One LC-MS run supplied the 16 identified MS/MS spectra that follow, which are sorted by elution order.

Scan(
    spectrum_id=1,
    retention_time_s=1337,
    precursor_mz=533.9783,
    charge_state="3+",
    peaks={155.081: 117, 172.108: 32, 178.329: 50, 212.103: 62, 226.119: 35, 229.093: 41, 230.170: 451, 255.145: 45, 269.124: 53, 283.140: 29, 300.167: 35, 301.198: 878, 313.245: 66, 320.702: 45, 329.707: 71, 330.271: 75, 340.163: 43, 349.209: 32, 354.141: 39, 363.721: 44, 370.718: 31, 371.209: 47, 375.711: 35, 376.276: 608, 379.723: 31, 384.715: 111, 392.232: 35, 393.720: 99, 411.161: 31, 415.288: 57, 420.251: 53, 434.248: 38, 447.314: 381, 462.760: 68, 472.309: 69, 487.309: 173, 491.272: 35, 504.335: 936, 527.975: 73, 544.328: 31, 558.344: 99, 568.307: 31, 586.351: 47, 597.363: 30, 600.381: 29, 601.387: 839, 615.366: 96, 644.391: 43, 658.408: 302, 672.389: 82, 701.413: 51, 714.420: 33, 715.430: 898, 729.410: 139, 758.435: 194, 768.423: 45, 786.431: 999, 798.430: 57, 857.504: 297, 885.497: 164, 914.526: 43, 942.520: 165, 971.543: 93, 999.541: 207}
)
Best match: K(+229.16)EAGGGGVGGPGAK(+229.16) (0.99)
Modified residues: a TMT 6/10/11-plex tag on K1 and a TMT 6/10/11-plex tag on K14
Formula: C63[13C]8H120N18[15N]2O21
Calculated mass: 1598.9146 Da
Error: -1.0 ppm
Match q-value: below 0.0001
Ions assigned:
786.431  b7
504.335  y3
715.430  y6
301.198  y4++
601.387  y4
376.276  y1
230.170  whole tag
447.314  y2
658.408  y5
857.504  a8
999.541  b10
758.435  a7
487.309  b2
942.520  b9
885.497  b8
729.410  b6
155.081  internal GP
384.715  b7-H2O++
393.720  b7++
558.344  b3
615.366  b4
971.543  a10
672.389  b5
330.271  a1
527.975  p-H2O+++
329.707  y5++
462.760  b9-H2O++
212.103  internal GGP
269.124  internal GGPG
701.413  a6
768.423  b7-H2O
644.391  a5
914.526  a9
229.093  internal GGGG
434.248  b8-H2O++
491.272  b10-H2O++
226.119  internal PGA
568.307  b12-H2O++
283.140  internal GPGA

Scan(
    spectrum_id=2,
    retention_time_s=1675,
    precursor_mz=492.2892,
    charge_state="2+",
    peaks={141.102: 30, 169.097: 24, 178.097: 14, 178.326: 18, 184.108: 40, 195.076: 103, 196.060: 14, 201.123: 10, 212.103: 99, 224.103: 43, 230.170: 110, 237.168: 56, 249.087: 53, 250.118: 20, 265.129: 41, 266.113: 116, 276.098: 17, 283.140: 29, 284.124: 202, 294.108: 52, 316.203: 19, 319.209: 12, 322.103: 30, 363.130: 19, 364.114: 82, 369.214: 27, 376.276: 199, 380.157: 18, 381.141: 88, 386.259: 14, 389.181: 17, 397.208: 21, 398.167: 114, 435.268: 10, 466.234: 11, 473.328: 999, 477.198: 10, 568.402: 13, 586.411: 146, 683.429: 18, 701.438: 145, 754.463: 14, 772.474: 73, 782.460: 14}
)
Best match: NPADLPK(+229.16) (0.99)
Modified residues: a TMT 6/10/11-plex tag on K7
Formula: C41[13C]4H75N10[15N]O13
Calculated mass: 982.5650 Da
Error: -1.2 ppm
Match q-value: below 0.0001
Ions assigned:
473.328  y2
284.124  internal PAD
376.276  y1
586.411  y3
701.438  y4
266.113  b3-NH3
398.167  b4
230.170  whole tag
195.076  b2-NH3
212.103  b2
381.141  b4-NH3
772.474  y5
265.129  b3-H2O
184.108  a2
141.102  internal PA-CO
283.140  b3
169.097  internal PA
397.208  internal PADL
683.429  y4-H2O
380.157  b4-H2O
754.463  y5-H2O
568.402  y3-H2O
435.268  y6++

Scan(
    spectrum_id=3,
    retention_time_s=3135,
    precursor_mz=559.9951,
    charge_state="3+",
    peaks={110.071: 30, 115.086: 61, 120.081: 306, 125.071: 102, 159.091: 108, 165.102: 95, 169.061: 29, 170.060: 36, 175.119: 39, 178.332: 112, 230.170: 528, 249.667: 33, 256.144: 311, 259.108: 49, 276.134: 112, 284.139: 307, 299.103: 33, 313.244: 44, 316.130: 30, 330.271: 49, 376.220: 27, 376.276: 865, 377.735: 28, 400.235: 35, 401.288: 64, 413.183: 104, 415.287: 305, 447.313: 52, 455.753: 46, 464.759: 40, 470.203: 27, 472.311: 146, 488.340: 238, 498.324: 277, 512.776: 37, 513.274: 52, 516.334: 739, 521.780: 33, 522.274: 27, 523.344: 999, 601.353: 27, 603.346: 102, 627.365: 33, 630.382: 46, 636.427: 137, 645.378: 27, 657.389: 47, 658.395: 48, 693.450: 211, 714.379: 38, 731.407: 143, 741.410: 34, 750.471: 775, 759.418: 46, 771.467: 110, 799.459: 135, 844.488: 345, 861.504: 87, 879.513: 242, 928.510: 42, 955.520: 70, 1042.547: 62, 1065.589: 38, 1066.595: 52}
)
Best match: K(+229.16)GTPWEGGLFK(+229.16) (0.95); alternatively (+229.16)-KGTPWEGGLFK(+229.16) (0.05)
Modified residues: a TMT 6/10/11-plex tag on K1 and a TMT 6/10/11-plex tag on K11
Formula: C74[13C]8H126N16[15N]2O19
Calculated mass: 1676.9656 Da
Error: -1.3 ppm
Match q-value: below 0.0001
Ions assigned, taking the likeliest candidate:
523.344  y2
376.276  y1
750.471  y5
516.334  b3
230.170  whole tag
256.144  internal PW-CO
284.139  internal PW
120.081  immonium F
415.287  b2
498.324  b3-H2O
879.513  y6
488.340  a3
693.450  y4
636.427  y3
799.459  b5
771.467  a5
159.091  immonium W
413.183  internal PWE
861.504  y6-H2O
1042.547  b8
330.271  a1
455.753  b6-H2O++
928.510  b6
464.759  b6++
1065.589  y7
512.776  b8-H2O++
400.235  b5++
249.667  b3-H2O++
521.780  b8++
316.130  internal WE
470.203  internal PWEG

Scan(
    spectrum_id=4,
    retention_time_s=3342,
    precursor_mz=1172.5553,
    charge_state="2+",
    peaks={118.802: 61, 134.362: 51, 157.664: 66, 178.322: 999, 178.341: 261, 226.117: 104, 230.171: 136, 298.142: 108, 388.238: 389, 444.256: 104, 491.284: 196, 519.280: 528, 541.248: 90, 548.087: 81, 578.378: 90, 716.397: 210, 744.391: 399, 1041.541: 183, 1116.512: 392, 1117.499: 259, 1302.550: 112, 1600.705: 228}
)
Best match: (+229.16)-GTMPQPEAWPGASC(+57.02)AETPAR at M+1 (0.90)
Modified residues: a TMT 6/10/11-plex tag on the N-terminus and carbamidomethylation on C14
Formula: C97[13C]4H156N27[15N]O32S2
Calculated mass: 2342.0986 Da
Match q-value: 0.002
Ions assigned:
519.280  b3
744.391  b5
1116.512  y11
388.238  b2
716.397  a5
491.284  a3
230.171  whole tag
298.142  internal PEA
444.256  y4
226.117  internal PQ

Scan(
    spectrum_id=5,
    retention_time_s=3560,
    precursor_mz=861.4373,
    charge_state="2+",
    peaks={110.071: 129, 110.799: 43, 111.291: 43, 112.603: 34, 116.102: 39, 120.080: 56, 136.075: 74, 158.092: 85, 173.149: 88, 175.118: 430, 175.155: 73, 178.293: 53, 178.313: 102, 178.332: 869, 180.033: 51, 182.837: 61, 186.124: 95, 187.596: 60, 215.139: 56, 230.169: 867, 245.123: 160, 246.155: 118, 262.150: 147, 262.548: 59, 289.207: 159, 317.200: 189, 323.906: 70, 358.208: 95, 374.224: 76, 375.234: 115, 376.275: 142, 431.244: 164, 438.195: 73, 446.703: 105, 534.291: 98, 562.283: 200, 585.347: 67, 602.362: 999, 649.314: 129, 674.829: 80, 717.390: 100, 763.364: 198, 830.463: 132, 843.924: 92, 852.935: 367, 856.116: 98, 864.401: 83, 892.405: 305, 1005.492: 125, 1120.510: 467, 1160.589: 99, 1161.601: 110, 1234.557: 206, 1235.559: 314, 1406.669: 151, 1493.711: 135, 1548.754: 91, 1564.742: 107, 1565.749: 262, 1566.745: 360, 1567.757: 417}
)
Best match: (+229.16)-SGGMSNELN(+0.98)NIISR (0.99)
Modified residues: a TMT 6/10/11-plex tag on the N-terminus and deamidation on N9
Formula: C67[13C]4H121N20[15N]O26S
Calculated mass: 1720.8617 Da
Error: -1.0 ppm
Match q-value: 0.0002
Ions assigned:
602.362  y5
230.169  whole tag
1120.510  b9
175.118  y1
852.935  p-NH3++
892.405  b7
1234.557  b10
562.283  b4
763.364  b6
317.200  b1
431.244  b3
245.123  y2-NH3
289.207  a1
262.150  y2
830.463  y7
649.314  b5
1005.492  b8
375.234  y3
1161.601  y10 isotope
717.390  y6
1160.589  y10
534.291  a4
358.208  y3-NH3
158.092  y1-NH3
864.401  a7
674.829  y12++
374.224  b2

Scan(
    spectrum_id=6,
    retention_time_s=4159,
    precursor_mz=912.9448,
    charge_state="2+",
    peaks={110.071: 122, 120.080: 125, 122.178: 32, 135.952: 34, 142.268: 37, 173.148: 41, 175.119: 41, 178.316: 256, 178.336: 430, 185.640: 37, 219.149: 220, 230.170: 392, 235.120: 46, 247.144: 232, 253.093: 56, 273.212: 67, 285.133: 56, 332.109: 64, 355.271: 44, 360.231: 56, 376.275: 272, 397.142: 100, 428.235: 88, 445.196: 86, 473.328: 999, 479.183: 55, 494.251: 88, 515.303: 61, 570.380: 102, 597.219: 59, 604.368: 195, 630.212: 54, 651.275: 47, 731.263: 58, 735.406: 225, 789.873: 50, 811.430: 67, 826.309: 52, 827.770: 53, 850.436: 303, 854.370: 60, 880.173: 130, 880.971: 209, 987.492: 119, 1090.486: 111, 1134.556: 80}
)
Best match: VFITDDFHDMMPK(+229.16) (0.99)
Modified residues: a TMT 6/10/11-plex tag on K13
Formula: C80[13C]4H126N17[15N]O23S2
Calculated mass: 1823.8789 Da
Error: -2.1 ppm
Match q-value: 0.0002
Ions assigned:
473.328  y2
230.170  whole tag
850.436  y5
376.275  y1
247.144  b2
735.406  y4
219.149  a2
604.368  y3
120.080  immonium F
110.071  immonium H
987.492  y6
1090.486  b9
494.251  y6++
445.196  internal ITDD
1134.556  y7
332.109  internal TDD
360.231  b3
253.093  internal HD
285.133  internal FH
789.873  y11++

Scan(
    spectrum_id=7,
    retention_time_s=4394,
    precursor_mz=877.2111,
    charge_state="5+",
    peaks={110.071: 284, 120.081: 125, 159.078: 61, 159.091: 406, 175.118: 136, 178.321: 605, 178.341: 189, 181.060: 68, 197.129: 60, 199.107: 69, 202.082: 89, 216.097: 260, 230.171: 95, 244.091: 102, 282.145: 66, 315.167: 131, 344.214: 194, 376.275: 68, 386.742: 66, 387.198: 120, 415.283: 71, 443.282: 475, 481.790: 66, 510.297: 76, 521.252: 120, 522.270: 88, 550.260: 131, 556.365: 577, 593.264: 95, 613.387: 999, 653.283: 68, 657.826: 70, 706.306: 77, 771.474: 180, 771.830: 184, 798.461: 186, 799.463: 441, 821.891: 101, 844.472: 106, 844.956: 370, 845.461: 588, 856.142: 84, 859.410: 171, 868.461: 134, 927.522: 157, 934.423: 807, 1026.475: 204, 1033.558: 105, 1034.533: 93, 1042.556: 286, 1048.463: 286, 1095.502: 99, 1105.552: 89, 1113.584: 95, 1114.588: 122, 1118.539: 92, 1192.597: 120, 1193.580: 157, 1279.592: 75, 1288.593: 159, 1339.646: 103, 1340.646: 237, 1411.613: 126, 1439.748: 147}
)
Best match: (+229.16)-NVLGWQDANSTEFDPTTSHPVVVDMPEHNPGQMGGTMR at M+1 (0.90)
Modified residues: a TMT 6/10/11-plex tag on the N-terminus
Formula: C184[13C]4H287N52[15N]O62S3
Calculated mass: 4380.0201 Da
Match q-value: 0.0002
Ions assigned:
613.387  b4
934.423  y9
556.365  b3
443.282  b2
799.463  b5
159.091  immonium W
1042.556  b7
1048.463  y10
110.071  immonium H
216.097  internal GGT
1026.475  y19++
344.214  b1
771.830  y14++
771.474  a5
927.522  b6
175.118  y1
1411.613  y13
120.081  immonium F
1114.588  b8 isotope
521.252  y5
244.091  internal QD
230.171  whole tag
593.264  y11++
1113.584  b8
202.082  internal NS
706.306  y13++
1279.592  y24-NH3++
415.283  a2
199.107  internal PT
197.129  internal PV

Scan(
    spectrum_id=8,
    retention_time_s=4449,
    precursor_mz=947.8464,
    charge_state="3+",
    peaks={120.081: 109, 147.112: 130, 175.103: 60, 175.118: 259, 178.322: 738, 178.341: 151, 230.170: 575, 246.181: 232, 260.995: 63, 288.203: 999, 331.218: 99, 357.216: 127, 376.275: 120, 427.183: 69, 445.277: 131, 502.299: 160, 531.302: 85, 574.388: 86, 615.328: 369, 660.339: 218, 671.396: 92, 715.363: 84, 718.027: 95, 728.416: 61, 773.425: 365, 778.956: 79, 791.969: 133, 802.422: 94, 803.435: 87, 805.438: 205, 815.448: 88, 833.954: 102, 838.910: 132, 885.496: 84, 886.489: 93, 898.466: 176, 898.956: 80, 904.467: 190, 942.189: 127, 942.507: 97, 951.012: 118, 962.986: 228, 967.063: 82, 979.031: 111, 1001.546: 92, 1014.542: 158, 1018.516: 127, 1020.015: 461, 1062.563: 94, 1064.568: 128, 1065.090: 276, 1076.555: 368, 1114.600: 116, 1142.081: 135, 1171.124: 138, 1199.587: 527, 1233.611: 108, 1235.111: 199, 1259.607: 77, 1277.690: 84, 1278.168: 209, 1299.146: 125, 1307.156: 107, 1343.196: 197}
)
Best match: (+229.16)-GNVDISAPK(+229.16)IEGEMQVPDVDIR at M+1 (0.98)
Modified residues: a TMT 6/10/11-plex tag on the N-terminus and a TMT 6/10/11-plex tag on K9
Formula: C117[13C]8H208N30[15N]2O40S
Calculated mass: 2839.5155 Da
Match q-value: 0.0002
Ions assigned:
288.203  y2
230.170  whole tag
615.328  b4
175.118  y1
502.299  y4
1014.542  b15++
1171.124  y19++
791.969  b11++
886.489  b7
815.448  b6
1277.690  y21++
427.183  internal PDVD
728.416  b5

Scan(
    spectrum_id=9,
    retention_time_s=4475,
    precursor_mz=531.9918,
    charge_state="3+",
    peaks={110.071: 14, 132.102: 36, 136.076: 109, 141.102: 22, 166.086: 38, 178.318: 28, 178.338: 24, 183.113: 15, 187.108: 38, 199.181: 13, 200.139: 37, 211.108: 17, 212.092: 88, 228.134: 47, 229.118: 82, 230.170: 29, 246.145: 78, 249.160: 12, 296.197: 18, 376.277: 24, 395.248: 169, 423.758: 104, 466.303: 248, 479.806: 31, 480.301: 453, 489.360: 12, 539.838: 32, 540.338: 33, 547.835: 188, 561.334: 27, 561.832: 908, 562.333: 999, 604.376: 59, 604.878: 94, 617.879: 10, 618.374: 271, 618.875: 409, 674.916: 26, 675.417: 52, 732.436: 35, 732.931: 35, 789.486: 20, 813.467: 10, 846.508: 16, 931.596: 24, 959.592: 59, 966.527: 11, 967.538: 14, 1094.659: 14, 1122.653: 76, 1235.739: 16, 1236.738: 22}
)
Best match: (+229.16)-K(+229.16)SDGIYIINL (0.99)
Modified residues: a TMT 6/10/11-plex tag on the N-terminus and a TMT 6/10/11-plex tag on K1
Formula: C68[13C]8H126N14[15N]2O20
Calculated mass: 1592.9543 Da
Error: -0.5 ppm
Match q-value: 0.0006
Termini: one end was not made by the enzyme
Ions assigned:
562.333  b6++ isotope
561.832  b6++
480.301  b5++
618.875  b7++ isotope
618.374  b7++
395.248  b3++
136.076  immonium Y
423.758  b4++
229.118  y2-NH3
246.145  y2
1122.653  b6
959.592  b5
228.134  y2-H2O
132.102  y1
230.170  whole tag
674.916  b8++
931.596  a5
1236.738  b7 isotope
789.486  b3
1235.739  b7
846.508  b4
1094.659  a6

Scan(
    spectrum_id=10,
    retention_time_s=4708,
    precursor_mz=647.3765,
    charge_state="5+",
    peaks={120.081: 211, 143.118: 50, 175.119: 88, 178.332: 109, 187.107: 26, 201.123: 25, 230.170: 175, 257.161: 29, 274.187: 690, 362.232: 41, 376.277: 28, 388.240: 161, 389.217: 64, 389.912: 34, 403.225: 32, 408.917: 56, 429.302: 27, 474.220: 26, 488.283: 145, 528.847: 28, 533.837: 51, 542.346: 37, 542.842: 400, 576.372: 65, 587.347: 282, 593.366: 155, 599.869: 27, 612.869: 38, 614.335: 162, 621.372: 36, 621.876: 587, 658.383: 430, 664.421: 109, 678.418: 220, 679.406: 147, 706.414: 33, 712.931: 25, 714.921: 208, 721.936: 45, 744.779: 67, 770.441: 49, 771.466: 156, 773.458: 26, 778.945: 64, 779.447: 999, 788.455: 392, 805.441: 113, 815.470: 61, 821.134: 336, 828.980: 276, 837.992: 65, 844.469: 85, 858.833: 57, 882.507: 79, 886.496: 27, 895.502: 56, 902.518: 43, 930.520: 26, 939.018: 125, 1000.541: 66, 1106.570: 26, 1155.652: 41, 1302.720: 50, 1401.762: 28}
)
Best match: (+229.16)-SAPELK(+229.16)TGISDVFAK(+229.16)NDLAVVDVR at M+1 (0.99)
Modified residues: a TMT 6/10/11-plex tag on the N-terminus, a TMT 6/10/11-plex tag on K6 and a TMT 6/10/11-plex tag on K15
Formula: C136[13C]12H246N33[15N]3O43
Calculated mass: 3230.8483 Da
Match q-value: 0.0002
Ions assigned:
779.447  b11++
274.187  y2
621.876  b8++
658.383  y6
542.842  b6++
788.455  y12++
821.134  b17+++
587.347  y5
828.980  b12++
678.418  b9++
120.081  immonium F
714.921  y11++
230.170  whole tag
614.335  b4
388.240  b2
771.466  y7
593.366  b7++
679.406  y10++
488.283  y4
939.018  y15++
175.119  y1
882.507  b19+++
744.779  b15+++
1000.541  y9
576.372  internal FAK(+229.16)
837.992  y13++
389.217  y3
858.833  b18+++
895.502  y14++
533.837  b6-H2O++
770.441  b11-H2O++
721.936  b10++
902.518  b13++
612.869  b8-H2O++
706.414  y11-NH3++
257.161  y2-NH3
886.496  y8
429.302  internal AK(+229.16)
201.123  internal IS
712.931  b10-H2O++

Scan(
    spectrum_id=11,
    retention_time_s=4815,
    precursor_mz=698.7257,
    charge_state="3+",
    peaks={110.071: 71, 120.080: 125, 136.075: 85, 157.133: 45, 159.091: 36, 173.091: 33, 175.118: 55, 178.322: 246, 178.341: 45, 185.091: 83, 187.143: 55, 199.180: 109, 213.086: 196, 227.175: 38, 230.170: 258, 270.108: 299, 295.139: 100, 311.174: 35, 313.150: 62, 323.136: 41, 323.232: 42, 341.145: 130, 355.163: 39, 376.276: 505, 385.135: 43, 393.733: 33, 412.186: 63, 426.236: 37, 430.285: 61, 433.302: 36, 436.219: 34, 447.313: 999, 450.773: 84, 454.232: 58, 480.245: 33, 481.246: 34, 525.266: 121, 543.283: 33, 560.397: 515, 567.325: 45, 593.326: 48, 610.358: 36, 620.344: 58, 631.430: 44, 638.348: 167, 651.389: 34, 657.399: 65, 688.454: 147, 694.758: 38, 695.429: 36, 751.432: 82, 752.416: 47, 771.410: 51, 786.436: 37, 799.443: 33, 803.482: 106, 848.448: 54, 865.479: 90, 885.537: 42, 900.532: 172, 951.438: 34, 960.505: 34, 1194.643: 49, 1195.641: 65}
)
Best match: LLGPDAAINLTDPDGALAK(+229.16) (0.99)
Modified residues: a TMT 6/10/11-plex tag on K19
Formula: C90[13C]4H157N22[15N]O30
Calculated mass: 2093.1571 Da
Error: -0.9 ppm
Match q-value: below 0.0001
Ions assigned:
447.313  y2
560.397  y3
376.276  y1
270.108  internal GPD
230.170  whole tag
213.086  internal PD
900.532  y7
638.348  b7
688.454  y5
341.145  internal GPDA
525.266  internal PDGALA
199.180  a2
803.482  y6
865.479  b9
450.773  y7++
185.091  internal PD-CO
751.432  b8
1195.641  b12 isotope
430.285  y2-NH3
454.232  internal PDGAL
620.344  b7-H2O
848.448  b9-NH3
1194.643  b12
631.430  y4
385.135  internal DPDG
355.163  internal PDAA
227.175  b2
610.358  a7
393.733  y6-NH3++

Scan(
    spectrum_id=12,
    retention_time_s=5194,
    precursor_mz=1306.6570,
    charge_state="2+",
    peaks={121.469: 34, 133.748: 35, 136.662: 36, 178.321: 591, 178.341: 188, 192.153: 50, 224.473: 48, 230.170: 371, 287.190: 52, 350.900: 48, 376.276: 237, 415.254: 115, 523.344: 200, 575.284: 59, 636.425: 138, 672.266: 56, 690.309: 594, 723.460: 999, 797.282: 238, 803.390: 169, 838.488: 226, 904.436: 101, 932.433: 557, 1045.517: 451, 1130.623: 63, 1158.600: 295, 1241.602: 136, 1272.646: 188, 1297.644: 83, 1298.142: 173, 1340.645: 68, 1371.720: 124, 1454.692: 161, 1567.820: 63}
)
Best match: (+229.16)-GQC(+57.02)DLELINVC(+57.02)NEN(+0.98)SLFK(+229.16) (0.99)
Modified residues: a TMT 6/10/11-plex tag on the N-terminus, carbamidomethylation on C3, carbamidomethylation on C11, deamidation on N14 and a TMT 6/10/11-plex tag on K18
Formula: C106[13C]8H184N26[15N]2O37S2
Calculated mass: 2611.3028 Da
Error: -1.3 ppm
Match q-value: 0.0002
Ions assigned:
723.460  y4
690.309  b4
932.433  b6
1045.517  b7
230.170  whole tag
1158.600  b8
376.276  y1
838.488  y5
523.344  y2
1272.646  b9
1298.142  p-NH3++
803.390  b5
636.425  y3
1241.602  y8
1371.720  b10
415.254  b2
904.436  a6
1297.644  p-H2O++
1567.820  y11
575.284  b3
287.190  b1

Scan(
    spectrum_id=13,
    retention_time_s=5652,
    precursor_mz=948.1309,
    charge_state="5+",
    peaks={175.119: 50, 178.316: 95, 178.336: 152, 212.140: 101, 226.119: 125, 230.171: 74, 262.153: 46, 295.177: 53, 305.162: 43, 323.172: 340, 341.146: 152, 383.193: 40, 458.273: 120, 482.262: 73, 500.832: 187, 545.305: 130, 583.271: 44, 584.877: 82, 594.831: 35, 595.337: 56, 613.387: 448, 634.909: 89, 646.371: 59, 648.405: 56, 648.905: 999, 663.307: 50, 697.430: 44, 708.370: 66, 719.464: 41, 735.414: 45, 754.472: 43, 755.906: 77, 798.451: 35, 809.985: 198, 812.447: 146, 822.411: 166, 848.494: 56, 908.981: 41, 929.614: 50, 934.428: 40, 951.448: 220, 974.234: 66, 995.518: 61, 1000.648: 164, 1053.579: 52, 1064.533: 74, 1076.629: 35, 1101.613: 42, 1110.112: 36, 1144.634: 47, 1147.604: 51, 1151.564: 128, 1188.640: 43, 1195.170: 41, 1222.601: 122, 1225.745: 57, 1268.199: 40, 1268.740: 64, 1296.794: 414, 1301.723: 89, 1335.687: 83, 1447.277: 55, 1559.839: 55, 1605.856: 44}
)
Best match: (+229.16)-VK(+229.16)ATAAPAGAPPQPQDLEFTK(+229.16)LPN(+0.98)GLVIASLENYSPVSR at M+1 (0.90)
Modified residues: a TMT 6/10/11-plex tag on the N-terminus, a TMT 6/10/11-plex tag on K2, a TMT 6/10/11-plex tag on K21 and deamidation on N24
Formula: C206[13C]12H351N50[15N]3O63
Calculated mass: 4734.6205 Da
Ions assigned:
648.905  b10++
613.387  b9++
1296.794  b10
323.172  internal PPQ
951.448  y8
809.985  b13++
500.832  b6++
822.411  y7
1000.648  b6
341.146  internal PQD
545.305  y5
1151.564  y10
226.119  internal PQ
1222.601  y11
458.273  y4
1335.687  y12
584.877  b8++
230.171  whole tag
1064.533  y9
482.262  internal PN(+0.98)GLV
708.370  y6
1225.745  b9
929.614  b5
175.119  y1
663.307  internal PPQPQD
262.153  y2
583.271  internal PQDLE
697.430  b11++
719.464  internal FTK(+229.16)L
908.981  y17++
383.193  internal LPN(+0.98)G
1268.199  y21++
934.428  y8-NH3

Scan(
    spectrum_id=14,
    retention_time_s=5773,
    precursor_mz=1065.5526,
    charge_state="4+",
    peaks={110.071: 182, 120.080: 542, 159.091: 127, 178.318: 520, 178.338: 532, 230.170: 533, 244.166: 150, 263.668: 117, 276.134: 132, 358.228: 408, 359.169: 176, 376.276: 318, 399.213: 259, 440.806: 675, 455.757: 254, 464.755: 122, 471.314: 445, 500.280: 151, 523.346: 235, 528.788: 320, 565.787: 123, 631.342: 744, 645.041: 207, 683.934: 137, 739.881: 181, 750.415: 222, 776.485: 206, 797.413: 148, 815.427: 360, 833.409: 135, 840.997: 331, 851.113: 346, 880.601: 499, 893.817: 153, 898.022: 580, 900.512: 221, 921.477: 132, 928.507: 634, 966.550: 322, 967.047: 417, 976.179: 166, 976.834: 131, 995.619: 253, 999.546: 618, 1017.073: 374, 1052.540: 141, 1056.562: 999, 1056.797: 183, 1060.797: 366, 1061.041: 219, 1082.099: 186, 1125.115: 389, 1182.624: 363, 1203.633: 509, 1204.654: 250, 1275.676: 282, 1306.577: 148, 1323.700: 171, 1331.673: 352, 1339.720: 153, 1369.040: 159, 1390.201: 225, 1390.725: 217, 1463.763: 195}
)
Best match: (+229.16)-QIC(+57.02)PSLAGFQFTQWDSETHNESVSALVDK(+229.16)FK(+229.16) at M+2 (0.99)
Modified residues: a TMT 6/10/11-plex tag on the N-terminus, carbamidomethylation on C3, a TMT 6/10/11-plex tag on K29 and a TMT 6/10/11-plex tag on K31
Formula: C183[13C]12H297N44[15N]3O57S
Calculated mass: 4256.1821 Da
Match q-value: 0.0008
Ions assigned:
1056.562  b8
631.342  b3
440.806  y3++
928.507  b6
999.546  b7
898.022  y12++
120.080  immonium F
230.170  whole tag
1203.633  b9
880.601  y3
471.314  b2
967.047  y13++ isotope
358.228  b1
1125.115  y16++
1017.073  y14++
1060.797  p-NH3++++
1182.624  y17++
815.427  b5
1331.673  b10
840.997  y11++
966.550  y13++
376.276  y1
1275.676  y18++
995.619  y4
523.346  y2
1390.201  y20++
750.415  y16+++
900.512  a6
1061.041  p-NH3++++ isotope
776.485  y10++
1463.763  y21++
110.071  immonium H
976.179  y21+++
1339.720  y19++
797.413  b5-H2O
276.134  internal FQ
159.091  immonium W

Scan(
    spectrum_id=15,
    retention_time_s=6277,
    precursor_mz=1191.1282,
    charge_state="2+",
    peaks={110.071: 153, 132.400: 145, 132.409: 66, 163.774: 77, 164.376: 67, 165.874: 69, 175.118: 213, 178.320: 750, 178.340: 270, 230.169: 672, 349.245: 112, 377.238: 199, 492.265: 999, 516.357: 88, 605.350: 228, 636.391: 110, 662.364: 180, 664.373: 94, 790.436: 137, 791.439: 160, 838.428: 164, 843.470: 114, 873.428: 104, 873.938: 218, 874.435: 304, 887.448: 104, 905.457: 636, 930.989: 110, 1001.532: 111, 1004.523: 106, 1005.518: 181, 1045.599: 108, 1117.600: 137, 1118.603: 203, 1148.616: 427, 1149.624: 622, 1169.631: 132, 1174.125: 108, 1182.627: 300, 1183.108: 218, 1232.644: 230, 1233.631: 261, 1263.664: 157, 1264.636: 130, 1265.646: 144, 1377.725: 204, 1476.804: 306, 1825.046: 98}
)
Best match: (+229.16)-FDLGQDVIDFTGHALALYR at M+1 (0.99)
Modified residues: a TMT 6/10/11-plex tag on the N-terminus
Formula: C107[13C]4H167N26[15N]O31
Calculated mass: 2379.2426 Da
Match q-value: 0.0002
Ions assigned:
492.265  b2
230.169  whole tag
905.457  b6
1149.624  y10 isotope
1148.616  y10
1232.644  b9
605.350  b3
175.118  y1
1118.603  b8 isotope
377.238  b1
1005.518  b7 isotope
662.364  b4
791.439  b5 isotope
1263.664  y11
110.071  immonium H
790.436  b5
1117.600  b8
843.470  y7
349.245  a1
1004.523  b7
873.428  b14++
887.448  b6-H2O

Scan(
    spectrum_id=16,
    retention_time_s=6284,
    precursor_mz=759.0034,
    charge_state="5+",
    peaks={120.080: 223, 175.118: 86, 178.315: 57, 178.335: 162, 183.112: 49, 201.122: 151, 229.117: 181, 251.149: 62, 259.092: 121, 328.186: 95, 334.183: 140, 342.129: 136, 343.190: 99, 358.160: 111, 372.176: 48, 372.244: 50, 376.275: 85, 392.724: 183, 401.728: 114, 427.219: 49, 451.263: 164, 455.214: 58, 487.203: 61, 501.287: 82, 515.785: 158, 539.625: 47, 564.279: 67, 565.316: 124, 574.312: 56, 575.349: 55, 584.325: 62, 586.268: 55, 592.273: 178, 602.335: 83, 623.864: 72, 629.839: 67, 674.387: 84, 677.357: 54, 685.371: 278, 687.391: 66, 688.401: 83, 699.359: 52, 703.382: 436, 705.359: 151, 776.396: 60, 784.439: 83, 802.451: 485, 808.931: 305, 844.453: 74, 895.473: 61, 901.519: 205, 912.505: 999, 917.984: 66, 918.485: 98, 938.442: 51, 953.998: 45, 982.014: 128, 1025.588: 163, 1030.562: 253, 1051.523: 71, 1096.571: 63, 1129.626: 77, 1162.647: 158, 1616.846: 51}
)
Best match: (+229.16)-AAETTVVEVEEIVDIGAFAPEDIHIPQIYVHR at M+1 (0.99)
Modified residues: a TMT 6/10/11-plex tag on the N-terminus
Formula: C169[13C]4H270N41[15N]O53
Calculated mass: 3788.9828 Da
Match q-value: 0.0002
Ions assigned:
912.505  y7
802.451  b6
703.382  b5
808.931  y13++
685.371  b5-H2O
1030.562  b8
120.080  immonium F
901.519  b7
229.117  internal VE
592.273  internal PEDIH
1025.588  y8
1162.647  y9
201.122  internal TV
705.359  internal PEDIHI
342.129  internal PED
982.014  y17++
259.092  internal EE
358.160  internal EVE
918.485  y15++ isotope
328.186  internal VVE
175.118  y1
784.439  b6-H2O
602.335  b4
688.401  y5 isotope
501.287  b3
1129.626  b9
844.453  y14++
917.984  y15++
687.391  y5
584.325  b4-H2O
251.149  internal IH
895.473  y7-NH3
487.203  internal EVEE
455.214  internal PEDI
574.312  y4
1616.846  y13
372.244  b2
183.112  internal TV-H2O
372.176  internal EEI
539.625  y13+++

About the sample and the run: Source species: Homo sapiens. Conditions of this sample: material: cultured cells. The proteins were cleaved with trypsin. MS/MS on Orbitrap Fusion Lumos, fragmentation by HCD.